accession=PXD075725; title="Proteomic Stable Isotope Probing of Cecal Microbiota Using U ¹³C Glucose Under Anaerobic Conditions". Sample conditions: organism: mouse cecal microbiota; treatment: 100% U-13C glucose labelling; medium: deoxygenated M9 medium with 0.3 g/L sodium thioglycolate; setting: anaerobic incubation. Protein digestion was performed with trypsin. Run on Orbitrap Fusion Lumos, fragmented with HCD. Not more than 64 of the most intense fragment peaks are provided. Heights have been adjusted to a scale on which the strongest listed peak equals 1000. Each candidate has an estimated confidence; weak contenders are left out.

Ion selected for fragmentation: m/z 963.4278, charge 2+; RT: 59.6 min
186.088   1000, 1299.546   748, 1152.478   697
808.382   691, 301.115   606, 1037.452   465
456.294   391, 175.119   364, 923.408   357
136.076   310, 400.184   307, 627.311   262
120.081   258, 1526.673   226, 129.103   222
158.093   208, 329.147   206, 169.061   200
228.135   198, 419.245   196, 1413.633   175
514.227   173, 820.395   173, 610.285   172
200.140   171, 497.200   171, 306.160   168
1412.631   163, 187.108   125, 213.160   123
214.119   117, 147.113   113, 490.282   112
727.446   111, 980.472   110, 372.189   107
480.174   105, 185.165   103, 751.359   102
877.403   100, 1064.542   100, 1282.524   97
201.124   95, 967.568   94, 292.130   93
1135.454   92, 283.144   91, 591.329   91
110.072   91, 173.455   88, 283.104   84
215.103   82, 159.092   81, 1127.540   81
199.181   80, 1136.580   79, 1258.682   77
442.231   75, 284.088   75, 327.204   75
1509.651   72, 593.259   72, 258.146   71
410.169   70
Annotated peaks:
175.119  y1 +R
306.160  y2 +M
419.245  y3 +L
490.282  y4 +A
591.329  y5 +T
751.359  y6 +C[Carbamidomethyl]
808.382  y7 +G
923.408  y8 +N[Deamidated]
1037.452  y9 +N
1152.478  y10 +D
1299.546  y11 +F
1412.631  y12 +L
1526.673  y13 +N
186.088  b2 +NA
301.115  b3 +D
400.184  b4 +V
514.227  b5 +N
627.311  b6 +L
1135.454  y10-NH3
1282.524  y11-NH3
1509.651  y13-NH3
169.061  b2-NH3
283.104  b3-H2O
284.088  b3-NH3
497.200  b5-NH3
610.285  b6-NH3
158.093  a2
372.189  a4
187.108  int. DV-CO
200.140  int. NL-CO
214.119  int. VN
215.103  int. DV
228.135  int. NL
327.204  int. VNL
329.147  int. DVN
442.231  int. DVNL
120.081  Imm-F
1413.633  y12+i
Assignment: NADVNLFDNN[Deamidated]GC[Carbamidomethyl]TALMR, 99%
Modifications: deamidation on N10 and carbamidomethylation on C12; Chemical formula: C78H124N24O29S2; Error: +0.2 ppm; Intensity explained: 75%; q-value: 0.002; Residues whose order the peaks leave open: N1-A2